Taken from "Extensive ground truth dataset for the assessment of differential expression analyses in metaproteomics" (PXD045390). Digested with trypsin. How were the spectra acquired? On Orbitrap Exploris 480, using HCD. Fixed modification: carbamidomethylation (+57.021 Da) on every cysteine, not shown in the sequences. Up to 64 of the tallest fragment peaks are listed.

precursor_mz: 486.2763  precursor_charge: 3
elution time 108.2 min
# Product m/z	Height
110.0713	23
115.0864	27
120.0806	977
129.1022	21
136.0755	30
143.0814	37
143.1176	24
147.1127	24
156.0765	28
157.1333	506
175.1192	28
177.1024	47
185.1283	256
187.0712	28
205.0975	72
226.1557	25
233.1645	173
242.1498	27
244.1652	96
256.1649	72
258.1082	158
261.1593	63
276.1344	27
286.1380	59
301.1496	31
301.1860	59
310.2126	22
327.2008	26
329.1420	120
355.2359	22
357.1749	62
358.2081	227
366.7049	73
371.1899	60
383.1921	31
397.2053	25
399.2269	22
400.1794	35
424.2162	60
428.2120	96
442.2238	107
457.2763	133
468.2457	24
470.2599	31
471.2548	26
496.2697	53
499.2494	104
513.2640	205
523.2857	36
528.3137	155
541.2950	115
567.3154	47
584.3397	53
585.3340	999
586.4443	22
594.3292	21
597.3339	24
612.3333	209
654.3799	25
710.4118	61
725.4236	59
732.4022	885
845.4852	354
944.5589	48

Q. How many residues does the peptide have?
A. Residue count: 16.

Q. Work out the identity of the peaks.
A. y1 +K at 147.1127; y2 +P at 244.1652; y3 +G at 301.1860; y4 +G at 358.2081; y5 +V at 457.2763; y6 +A at 528.3137; y7 +G at 585.3340; y8 +F at 732.4022; y8^2+ at 366.7049; y9 +L at 845.4852; y10 +V at 944.5589; b2 +AL at 185.1283; b3 +A at 256.1649; b4 +A at 327.2008; b5 +D at 442.2238; b6 +A at 513.2640; b7 +V at 612.3333; b8 +L at 725.4236; y1-18 at 129.1022; y2-18 at 226.1557; b5-18 at 424.2162; b7-18 at 594.3292; a2 at 157.1333; a7 at 584.3397; int(AA-28) at 115.0864; int(AA) at 143.0814; int(FG-28) at 177.1024; int(AD) at 187.0712; int(FG) at 205.0975; int(LF-28) at 233.1645; int(AAD) at 258.1082; int(LF) at 261.1593; int(FGA) at 276.1344; int(DAV) at 286.1380; int(AADA) at 329.1420; int(ADAV) at 357.1749; int(LAAD) at 371.1899; F immonium at 120.0806

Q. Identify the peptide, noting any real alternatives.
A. ALAADAVLFGAVGGPK
Probability: 0.99

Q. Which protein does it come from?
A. 3-isopropylmalate dehydrogenase (leuB, Q1MA50, Rhizobium johnstonii), residues 64 to 79; number of other genes with the same peptide: 1.

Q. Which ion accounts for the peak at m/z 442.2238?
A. m/z 442.2238 is b5: the first 5 residues (ALAAD), charge 1+.

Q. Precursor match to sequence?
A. The deviation from the calculated m/z of 486.2768 is -1.0 ppm.